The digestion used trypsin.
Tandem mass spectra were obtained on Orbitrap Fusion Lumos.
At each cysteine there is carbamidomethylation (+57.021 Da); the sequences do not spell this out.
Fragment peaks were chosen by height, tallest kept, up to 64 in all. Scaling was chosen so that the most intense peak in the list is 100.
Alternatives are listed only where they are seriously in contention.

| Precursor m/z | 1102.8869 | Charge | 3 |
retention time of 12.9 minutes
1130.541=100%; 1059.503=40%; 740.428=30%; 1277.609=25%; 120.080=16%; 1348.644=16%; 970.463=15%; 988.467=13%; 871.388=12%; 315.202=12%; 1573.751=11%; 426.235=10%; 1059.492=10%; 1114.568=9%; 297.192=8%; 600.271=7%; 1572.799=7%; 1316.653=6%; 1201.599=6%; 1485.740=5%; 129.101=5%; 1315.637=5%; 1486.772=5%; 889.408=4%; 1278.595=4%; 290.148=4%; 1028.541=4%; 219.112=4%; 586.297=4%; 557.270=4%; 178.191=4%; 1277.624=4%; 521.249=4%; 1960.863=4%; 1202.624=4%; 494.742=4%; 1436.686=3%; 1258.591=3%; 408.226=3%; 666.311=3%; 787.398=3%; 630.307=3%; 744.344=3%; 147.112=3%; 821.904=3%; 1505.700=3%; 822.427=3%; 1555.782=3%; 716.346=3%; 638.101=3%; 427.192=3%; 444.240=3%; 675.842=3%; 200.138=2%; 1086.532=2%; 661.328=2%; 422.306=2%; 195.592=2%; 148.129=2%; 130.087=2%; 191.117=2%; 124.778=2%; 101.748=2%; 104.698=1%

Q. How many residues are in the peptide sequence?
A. 33 residues long.

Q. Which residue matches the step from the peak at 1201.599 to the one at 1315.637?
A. The spacing comes out at 114.038. That corresponds to asparagine (N), residue mass 114.043.

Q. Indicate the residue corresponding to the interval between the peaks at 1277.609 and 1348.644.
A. The gap amounts to 71.035; the matching residue is alanine (A) at residue mass 71.037.

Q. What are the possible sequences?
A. RAEQDSTTVAAFASSLVSGLNSSASEPAKEPAK (very strong)

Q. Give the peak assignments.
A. 1130.541: b(11); 1059.503: b(10); 740.428: y(7); 1277.609: b(12); 120.080: immonium F; 1348.644: b(13); 970.463: b(9)-H2O; 988.467: b(9); 871.388: b(8)-H2O; 315.202: y(3); 426.235: y(4)-H2O; 1114.568: y(11); 297.192: y(3)-H2O; 600.271: b(5); 1201.599: y(12); 1485.740: y(15); 129.101: y(1)-H2O; 1315.637: y(13); 290.148: internal AAF; 219.112: internal AF; 521.249: b(10)-H2O 2+; 494.742: b(9) 2+; 666.311: b(13)-NH3 2+; 630.307: b(12)-H2O 2+; 147.112: y(1); 444.240: y(4); 200.138: y(2)-H2O; 130.087: y(1)-NH3; 191.117: internal AF-CO

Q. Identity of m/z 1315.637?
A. The peak at m/z 1315.637 comes from y(13), that is, the last 13 residues (NSSASEPAKEPAK), charge 1+.

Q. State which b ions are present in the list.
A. b5, b9, b10, b11, b12 and b13.

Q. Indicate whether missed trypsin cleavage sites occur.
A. Total missed: 2 (after R1 and K29).